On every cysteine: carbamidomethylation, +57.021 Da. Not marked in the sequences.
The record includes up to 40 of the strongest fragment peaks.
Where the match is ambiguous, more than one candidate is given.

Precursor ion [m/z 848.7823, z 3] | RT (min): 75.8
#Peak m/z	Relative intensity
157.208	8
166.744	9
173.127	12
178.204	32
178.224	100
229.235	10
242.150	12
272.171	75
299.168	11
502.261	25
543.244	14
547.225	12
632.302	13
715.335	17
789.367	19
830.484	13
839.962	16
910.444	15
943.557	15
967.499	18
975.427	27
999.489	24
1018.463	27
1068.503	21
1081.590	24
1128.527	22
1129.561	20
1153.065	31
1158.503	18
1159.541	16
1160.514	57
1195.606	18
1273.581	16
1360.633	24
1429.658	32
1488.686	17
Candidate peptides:
* LTK(gg)YPLLLQSIGQNTEEPTER | very likely, 90%
Mods: a diglycine remnant of ubiquitin on K3 | Calculated mass: 2543.3231 Da | Precursor error: +0.8 ppm | Matched intensity: 26% | Bonds covered: 8 of 20 | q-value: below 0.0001 | Source protein: Rho guanine nucleotide exchange factor 1 (ARHGEF1, Q92888) | Residues: 565-585 | Organism: Homo sapiens | Precursor neutral mass: 2543.325 Da
Fragment annotation: 502.261 is y4, 975.427 is y8, 1160.514 is y10 +GQ, 1273.581 is y11 +I, 1360.633 is y12 +S, 1488.686 is y13 +Q, 830.484 is b6, 943.557 is b7 +L, 543.244 is y9-H2O(2+), 299.168 is int IGQ

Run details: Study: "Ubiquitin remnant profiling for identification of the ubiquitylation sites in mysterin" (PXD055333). The sample was obtained from Homo sapiens. Sample conditions: strain: HEK293T; material: cells; genotype: mysterin wild type overexpression; extract: K-ε-GG ubiquitin remnant peptide enrichment. Protein digestion was performed with trypsin. Acquisition details: instrument Orbitrap Fusion Lumos, fragmentation HCD.